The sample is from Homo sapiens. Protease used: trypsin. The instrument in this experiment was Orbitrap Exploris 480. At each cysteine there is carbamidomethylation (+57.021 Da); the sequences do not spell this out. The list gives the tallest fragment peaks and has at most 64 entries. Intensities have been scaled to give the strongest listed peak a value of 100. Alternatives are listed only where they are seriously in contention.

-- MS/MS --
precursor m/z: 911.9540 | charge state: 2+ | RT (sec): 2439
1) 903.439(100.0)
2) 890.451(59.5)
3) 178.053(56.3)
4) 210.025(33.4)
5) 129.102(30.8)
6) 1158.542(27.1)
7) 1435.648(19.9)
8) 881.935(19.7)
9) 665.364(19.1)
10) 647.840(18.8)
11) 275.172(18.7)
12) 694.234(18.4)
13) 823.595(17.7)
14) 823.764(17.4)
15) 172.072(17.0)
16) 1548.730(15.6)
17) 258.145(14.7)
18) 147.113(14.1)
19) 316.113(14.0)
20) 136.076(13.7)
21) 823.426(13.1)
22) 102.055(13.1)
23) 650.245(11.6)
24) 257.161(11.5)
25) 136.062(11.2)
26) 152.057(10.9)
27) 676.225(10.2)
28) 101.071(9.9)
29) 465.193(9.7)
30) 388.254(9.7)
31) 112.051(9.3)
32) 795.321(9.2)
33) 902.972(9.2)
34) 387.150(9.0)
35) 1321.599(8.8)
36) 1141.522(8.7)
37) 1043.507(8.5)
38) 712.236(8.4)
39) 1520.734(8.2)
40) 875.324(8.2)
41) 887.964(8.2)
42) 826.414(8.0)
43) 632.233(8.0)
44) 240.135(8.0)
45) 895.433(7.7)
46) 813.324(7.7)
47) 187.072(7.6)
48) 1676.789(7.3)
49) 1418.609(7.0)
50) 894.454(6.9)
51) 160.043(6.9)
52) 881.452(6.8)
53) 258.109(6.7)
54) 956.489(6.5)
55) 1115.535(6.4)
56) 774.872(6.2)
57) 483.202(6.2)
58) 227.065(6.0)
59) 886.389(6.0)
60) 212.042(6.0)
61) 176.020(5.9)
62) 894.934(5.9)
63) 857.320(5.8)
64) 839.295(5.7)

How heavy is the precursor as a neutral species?
Taking the proton mass 1.00728 off the m/z and then multiplying by 2 gives 1821.893 Da.

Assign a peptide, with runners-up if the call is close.
[Carbamyl]-QLEDGRTLSDYNIQK, probable

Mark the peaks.
101.071 [immonium Q], 102.055 [immonium E], 129.102 [y1-H2O], 136.076 [immonium Y], 147.113 [y1], 172.072 [b1], 257.161 [a2], 258.145 [y2-NH3], 275.172 [y2], 388.254 [y3], 647.840 [y11 2+], 665.364 [y5], 774.872 [b13 2+], 826.414 [y14 2+], 903.439 [precursor-NH3 2+], 956.489 [b8], 1043.507 [b9], 1141.522 [b10-NH3], 1158.542 [b10], 1321.599 [b11], 1418.609 [b12-NH3], 1435.648 [b12], 1520.734 [y13-H2O], 1548.730 [b13], 1676.789 [b14]

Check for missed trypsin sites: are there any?
1 (after R6).

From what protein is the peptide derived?
Ubiquitin-ribosomal protein eL40 fusion protein (UBA52, P62987), residues 49 to 63 (other genes whose proteins hold it: 3).